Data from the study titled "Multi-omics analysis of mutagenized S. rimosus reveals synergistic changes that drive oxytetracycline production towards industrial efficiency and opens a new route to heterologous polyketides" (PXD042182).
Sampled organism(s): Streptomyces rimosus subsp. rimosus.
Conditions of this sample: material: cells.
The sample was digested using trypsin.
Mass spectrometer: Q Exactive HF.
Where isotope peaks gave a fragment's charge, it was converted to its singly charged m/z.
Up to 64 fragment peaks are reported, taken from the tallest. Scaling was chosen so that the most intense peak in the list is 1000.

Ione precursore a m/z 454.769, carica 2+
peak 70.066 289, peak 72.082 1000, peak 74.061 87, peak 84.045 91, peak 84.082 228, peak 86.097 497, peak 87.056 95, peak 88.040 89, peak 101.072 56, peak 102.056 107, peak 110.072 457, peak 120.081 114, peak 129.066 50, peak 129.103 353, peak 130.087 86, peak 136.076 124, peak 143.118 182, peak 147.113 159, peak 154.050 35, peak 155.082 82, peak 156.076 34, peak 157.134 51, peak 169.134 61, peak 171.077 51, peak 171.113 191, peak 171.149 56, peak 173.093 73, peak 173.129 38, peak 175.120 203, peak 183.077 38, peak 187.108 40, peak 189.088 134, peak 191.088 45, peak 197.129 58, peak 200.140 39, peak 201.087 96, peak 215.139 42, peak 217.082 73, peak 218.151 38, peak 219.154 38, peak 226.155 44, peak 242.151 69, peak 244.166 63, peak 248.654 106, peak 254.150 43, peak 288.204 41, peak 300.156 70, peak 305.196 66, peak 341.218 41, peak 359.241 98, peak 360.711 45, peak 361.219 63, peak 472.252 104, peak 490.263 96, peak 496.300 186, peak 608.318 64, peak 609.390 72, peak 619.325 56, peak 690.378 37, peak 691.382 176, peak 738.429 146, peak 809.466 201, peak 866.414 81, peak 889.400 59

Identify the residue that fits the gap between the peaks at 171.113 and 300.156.
Gap of 129.043 observed, consistent with residue mass 129.043 for glutamate (E).

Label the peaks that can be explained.
175.120 = y1 +R; 288.204 = y2 +I; 359.241 = y3 +A; 496.300 = y4 +H; 248.654 = y4^2; 609.390 = y5 +L; 305.196 = y5^2; 738.429 = y6 +E; 809.466 = y7 +A; 171.113 = b2 +VA; 300.156 = b3 +E; 360.711 = y6-18^2; 143.118 = a2; 173.093 = internal-AE-28; 183.077 = internal-AE-18; 201.087 = internal-AE; 72.082 = imm(V); 84.045 = imm(E-18); 86.097 = imm(L/I); 102.056 = imm(E); 110.072 = imm(H)

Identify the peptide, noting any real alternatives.
  VAELHAIR [99%]

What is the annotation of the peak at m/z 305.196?
You are looking at y5^2 at m/z 305.196, which corresponds to the last 5 residues (LHAIR), charge 2+.

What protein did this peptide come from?
Propionyl-CoA carboxylase beta chain 5 (accD1, A0ABY3YZI9), residues 18 to 25.

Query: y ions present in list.
y1, y2, y3, y4, y5, y6 and y7.

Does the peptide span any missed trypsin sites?
The peptide contains none.